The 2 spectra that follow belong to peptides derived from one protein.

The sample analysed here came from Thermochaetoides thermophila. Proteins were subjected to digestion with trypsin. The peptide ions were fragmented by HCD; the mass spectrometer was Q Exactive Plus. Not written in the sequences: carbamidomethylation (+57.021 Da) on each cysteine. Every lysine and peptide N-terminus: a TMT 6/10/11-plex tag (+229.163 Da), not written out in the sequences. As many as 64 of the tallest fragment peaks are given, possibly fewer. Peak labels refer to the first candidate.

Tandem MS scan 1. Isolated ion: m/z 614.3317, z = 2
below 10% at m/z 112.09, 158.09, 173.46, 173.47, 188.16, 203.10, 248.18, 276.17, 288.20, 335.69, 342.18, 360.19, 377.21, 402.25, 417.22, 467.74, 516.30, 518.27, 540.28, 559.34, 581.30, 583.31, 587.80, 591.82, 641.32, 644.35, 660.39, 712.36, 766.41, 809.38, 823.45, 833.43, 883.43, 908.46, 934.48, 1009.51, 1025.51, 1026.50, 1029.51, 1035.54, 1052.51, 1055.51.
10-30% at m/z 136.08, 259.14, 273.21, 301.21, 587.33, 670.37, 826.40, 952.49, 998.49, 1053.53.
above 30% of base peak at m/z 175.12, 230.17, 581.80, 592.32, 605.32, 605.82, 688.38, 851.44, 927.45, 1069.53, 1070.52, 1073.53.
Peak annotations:
| m/z | ion |
|---|---|
| 175.12 | y1+ +R |
| 276.17 | y2+ +T |
| 377.21 | y3+ +T |
| 540.28 | y4+ +Y |
| 641.32 | y5+ +T |
| 712.36 | y6+ +A |
| 826.40 | y7+ +N |
| 927.45 | y8+ +T |
| 301.21 | b1+ +A |
| 402.25 | b2+ +T |
| 516.30 | b3+ +N |
| 587.33 | b4+ +A |
| 688.38 | b5+ +T |
| 851.44 | b6+ +Y |
| 952.49 | b7+ +T |
| 1053.53 | b8+ +T |
| 158.09 | y1-NH3+ |
| 259.14 | y2-NH3+ |
| 360.19 | y3-NH3+ |
| 809.38 | y7-NH3+ |
| 670.37 | b5-H2O+ |
| 833.43 | b6-H2O+ |
| 934.48 | b7-H2O+ |
| 1035.54 | b8-H2O+ |
| 273.21 | a1+ |
| 559.34 | a4+ |
| 660.39 | a5+ |
| 823.45 | a6+ |
| 605.32 | precursor-H2O++ |
| 203.10 | internal-TT |
| 112.09 | imm(R-NH3) |
| 136.08 | imm(Y) |
| 230.17 | tag ion |
| 605.82 | precursor-H2O++ M+1 |
Candidate peptides:
  ATNATYTTR, probability 0.99

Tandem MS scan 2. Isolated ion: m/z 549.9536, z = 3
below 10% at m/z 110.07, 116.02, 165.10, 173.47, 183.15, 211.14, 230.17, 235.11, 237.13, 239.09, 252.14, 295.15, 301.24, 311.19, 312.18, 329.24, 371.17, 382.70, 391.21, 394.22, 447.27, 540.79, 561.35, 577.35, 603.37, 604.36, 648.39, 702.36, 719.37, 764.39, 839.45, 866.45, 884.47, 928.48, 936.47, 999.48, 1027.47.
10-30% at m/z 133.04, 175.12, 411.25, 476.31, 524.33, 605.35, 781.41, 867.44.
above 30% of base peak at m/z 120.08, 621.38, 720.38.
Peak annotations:
| m/z | ion |
|---|---|
| 175.12 | y1+ +R |
| 312.18 | y2+ +H |
| 411.25 | y3+ +V |
| 524.33 | y4+ +L |
| 621.38 | y5+ +P |
| 311.19 | y5++ |
| 781.41 | y6+ +C |
| 391.21 | y6++ |
| 928.48 | y7+ +F |
| 329.24 | b1+ +V |
| 476.31 | b2+ +F |
| 605.35 | b3+ +E |
| 720.38 | b4+ +D |
| 867.44 | b5+ +F |
| 1027.47 | b6+ +C |
| 295.15 | y2-NH3+ |
| 394.22 | y3-NH3+ |
| 604.36 | y5-NH3+ |
| 764.39 | y6-NH3+ |
| 382.70 | y6-NH3++ |
| 702.36 | b4-H2O+ |
| 301.24 | a1+ |
| 577.35 | a3+ |
| 839.45 | a5+ |
| 999.48 | a6+ |
| 183.15 | internal-PL-CO |
| 211.14 | internal-PL |
| 237.13 | internal-VH |
| 371.17 | internal-CPL |
| 447.27 | internal-PLVH |
| 110.07 | imm(H) |
| 120.08 | imm(F) |
| 133.04 | imm(C(cam)) |
| 230.17 | tag ion |
Candidate peptides:
  VFEDFCPLVHR, probability 0.99

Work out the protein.
FAD-binding domain-containing protein (CTHT_0033290, G0S5K6, Chaetomium thermophilum).

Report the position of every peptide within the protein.
ATNATYTTR (255-263), VFEDFCPLVHR (272-282).

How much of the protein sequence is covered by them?
20 of 443 amino acid residues (5%).